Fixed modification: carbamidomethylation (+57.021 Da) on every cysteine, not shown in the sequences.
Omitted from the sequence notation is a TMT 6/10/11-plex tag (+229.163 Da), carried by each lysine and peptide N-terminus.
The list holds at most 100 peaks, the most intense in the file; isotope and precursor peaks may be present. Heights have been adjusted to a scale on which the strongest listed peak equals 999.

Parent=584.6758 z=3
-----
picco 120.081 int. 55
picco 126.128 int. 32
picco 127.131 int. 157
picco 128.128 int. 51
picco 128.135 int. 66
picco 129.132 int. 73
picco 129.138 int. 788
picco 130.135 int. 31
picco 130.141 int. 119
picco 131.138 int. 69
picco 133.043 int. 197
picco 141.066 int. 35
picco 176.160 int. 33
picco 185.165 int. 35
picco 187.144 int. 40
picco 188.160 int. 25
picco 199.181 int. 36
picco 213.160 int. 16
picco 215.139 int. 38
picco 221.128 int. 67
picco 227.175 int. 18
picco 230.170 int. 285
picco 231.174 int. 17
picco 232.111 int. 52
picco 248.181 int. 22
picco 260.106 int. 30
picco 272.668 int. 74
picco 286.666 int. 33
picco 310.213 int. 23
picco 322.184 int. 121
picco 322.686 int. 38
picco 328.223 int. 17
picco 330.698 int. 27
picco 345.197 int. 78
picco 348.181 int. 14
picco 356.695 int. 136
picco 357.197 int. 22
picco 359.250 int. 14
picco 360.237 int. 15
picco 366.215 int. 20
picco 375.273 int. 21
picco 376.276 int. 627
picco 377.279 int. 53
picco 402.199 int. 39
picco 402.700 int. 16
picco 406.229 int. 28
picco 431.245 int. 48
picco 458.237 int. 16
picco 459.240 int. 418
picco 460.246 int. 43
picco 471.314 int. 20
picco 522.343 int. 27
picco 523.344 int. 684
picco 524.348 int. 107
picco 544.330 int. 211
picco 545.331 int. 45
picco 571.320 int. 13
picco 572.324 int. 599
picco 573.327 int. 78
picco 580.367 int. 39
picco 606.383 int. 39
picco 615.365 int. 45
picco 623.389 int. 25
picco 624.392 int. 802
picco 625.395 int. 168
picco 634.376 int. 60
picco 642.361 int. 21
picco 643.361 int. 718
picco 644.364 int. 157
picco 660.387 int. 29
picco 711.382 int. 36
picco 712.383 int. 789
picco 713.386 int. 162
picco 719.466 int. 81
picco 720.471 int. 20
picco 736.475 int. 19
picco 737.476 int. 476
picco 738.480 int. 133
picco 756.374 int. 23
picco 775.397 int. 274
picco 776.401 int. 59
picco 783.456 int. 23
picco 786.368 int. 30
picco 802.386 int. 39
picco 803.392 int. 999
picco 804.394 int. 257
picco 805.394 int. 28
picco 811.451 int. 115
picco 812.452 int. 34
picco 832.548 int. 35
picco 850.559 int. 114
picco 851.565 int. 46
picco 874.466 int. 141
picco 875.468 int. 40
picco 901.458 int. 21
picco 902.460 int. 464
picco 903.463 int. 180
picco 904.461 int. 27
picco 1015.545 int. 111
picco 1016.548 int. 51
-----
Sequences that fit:
- DNIACVILTFK (near certain, 99%)
Formula: C74[13C]8H136N16[15N]2O21S | Explained intensity: 82% | Bonds covered: 10 of 10 | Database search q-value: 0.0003 | Taxon: Homo sapiens | Neutral mass: 1751.006 Da | Order taken from the database: none
Annotation:
  376.28 y1
  523.34 y2
  624.39 y3
  737.48 y4
  850.56 y5
  345.20 b1
  459.24 b2
  572.32 b3
  643.36 b4
  803.39 b5
  902.46 b6
  1015.55 b7
  359.25 y1-NH3
  606.38 y3-H2O
  719.47 y4-H2O
  360.24 y4-H2O++
  832.55 y5-H2O
  786.37 b5-NH3
  431.25 a2
  544.33 a3
  615.37 a4
  775.40 a5
  874.47 a6
  185.17 internal VI-CO
  187.14 internal LT-CO
  199.18 internal IL-CO
  213.16 internal VI
  215.14 internal LT
  227.18 internal IL
  232.11 internal CV-CO
  260.11 internal CV
  310.21 internal ILT-H2O
  328.22 internal ILT
  120.08 imm F
  133.04 imm C(cam)
  230.17 whole tag
  126.13 tag reporter
  127.13 tag reporter
  128.13 tag reporter
  128.14 tag reporter
  129.13 tag reporter
  129.14 tag reporter
  130.14 tag reporter
  130.14 tag reporter
  131.14 tag reporter
  231.17 whole tag M+1
  377.28 y1 M+1
  460.25 b2 M+1
  524.35 y2 M+1
  545.33 a3 M+1
  573.33 b3 M+1
  625.40 y3 M+1
  644.36 b4 M+1
  720.47 y4-H2O M+1
  738.48 y4 M+1
  776.40 a5 M+1
  804.39 b5 M+1
  805.39 b5 M+2
  851.57 y5 M+1
  875.47 a6 M+1
  903.46 b6 M+1
  904.46 b6 M+2
  1016.55 b7 M+1

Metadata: The sample derives from Homo sapiens. Experimental condition: material: lung tissue; clinical group: never-smoker lung adenocarcinoma without EGFR or ALK alteration; extract: tryptic peptides, high-pH reversed-phase fraction, global proteome; fraction: 22. The proteins were cleaved with trypsin. Spectra were recorded on Q Exactive using HCD fragmentation.